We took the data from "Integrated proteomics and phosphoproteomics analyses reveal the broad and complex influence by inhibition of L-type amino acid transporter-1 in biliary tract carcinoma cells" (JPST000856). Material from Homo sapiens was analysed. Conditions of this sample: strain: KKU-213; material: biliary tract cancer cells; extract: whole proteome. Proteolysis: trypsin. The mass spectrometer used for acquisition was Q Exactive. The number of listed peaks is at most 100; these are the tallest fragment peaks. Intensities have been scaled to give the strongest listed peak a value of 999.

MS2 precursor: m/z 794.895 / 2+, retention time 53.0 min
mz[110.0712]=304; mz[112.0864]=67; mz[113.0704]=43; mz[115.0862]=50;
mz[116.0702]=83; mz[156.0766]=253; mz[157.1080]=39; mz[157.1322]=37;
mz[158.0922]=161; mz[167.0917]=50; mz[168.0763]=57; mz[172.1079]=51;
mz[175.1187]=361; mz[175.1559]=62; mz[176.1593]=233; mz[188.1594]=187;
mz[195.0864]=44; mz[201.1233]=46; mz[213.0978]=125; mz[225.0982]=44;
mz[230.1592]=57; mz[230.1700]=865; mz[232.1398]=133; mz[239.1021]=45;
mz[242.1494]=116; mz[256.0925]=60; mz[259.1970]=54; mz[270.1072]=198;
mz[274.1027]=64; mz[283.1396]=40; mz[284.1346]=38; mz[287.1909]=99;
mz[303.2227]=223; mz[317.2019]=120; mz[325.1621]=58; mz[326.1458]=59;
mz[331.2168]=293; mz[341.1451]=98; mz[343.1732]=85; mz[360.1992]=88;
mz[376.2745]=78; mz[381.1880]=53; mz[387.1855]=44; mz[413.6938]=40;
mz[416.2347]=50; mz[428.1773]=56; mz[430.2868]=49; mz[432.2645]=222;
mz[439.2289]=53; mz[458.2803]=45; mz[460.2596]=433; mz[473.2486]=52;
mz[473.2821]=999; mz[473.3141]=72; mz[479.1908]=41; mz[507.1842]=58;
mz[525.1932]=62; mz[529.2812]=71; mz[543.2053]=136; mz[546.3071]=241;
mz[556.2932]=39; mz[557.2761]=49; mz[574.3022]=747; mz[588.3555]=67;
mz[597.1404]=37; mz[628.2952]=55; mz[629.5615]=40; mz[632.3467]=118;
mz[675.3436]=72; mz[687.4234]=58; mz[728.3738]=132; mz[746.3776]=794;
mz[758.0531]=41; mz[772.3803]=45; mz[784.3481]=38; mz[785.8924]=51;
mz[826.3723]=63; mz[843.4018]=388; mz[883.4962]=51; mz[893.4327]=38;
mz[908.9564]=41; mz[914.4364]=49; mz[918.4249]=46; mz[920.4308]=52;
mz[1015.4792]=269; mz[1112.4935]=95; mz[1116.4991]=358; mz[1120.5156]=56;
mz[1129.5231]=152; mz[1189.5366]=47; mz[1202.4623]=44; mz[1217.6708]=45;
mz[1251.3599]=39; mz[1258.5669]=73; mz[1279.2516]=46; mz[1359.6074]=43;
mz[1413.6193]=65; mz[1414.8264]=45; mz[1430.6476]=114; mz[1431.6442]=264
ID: (+229.16)-TENPGDASDLQGR 0.99
Formula: C61[13C]4H106N19[15N]O26; Cleavages seen: 11 of 12; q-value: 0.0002; Order taken from the database: S8-D9
Peaks accounted for: 473.2821 is y4; 230.1700 is intact tag; 746.3776 is y7; 574.3022 is b3; 460.2596 is b2; 843.4018 is b6; 175.1187 is y1; 1116.4991 is b9; 331.2168 is b1; 1015.4792 is y10; 546.3071 is a3; 303.2227 is a1; 432.2645 is a2; 270.1072 is int. PGD; 158.0922 is y1-NH3; 1129.5231 is y11; 543.2053 is int. PGDASD; 232.1398 is y2; 728.3738 is b5; 242.1494 is int. LQ; 341.1451 is int. ENP; 1112.4935 is y11-NH3; 360.1992 is y3; 343.1732 is y3-NH3; 1258.5669 is y12; 675.3436 is y6; 112.0864 is R-NH3 immonium; 274.1027 is int. DAS; 826.3723 is b6-NH3; 256.0925 is int. DAS-H2O; 428.1773 is int. PGDAS; 785.8924 is prec-H2O++; 914.4364 is b7; 557.2761 is b3-NH3; 918.4249 is y9; 387.1855 is int. ASDL; 157.1080 is y1-H2O; 556.2932 is b3-H2O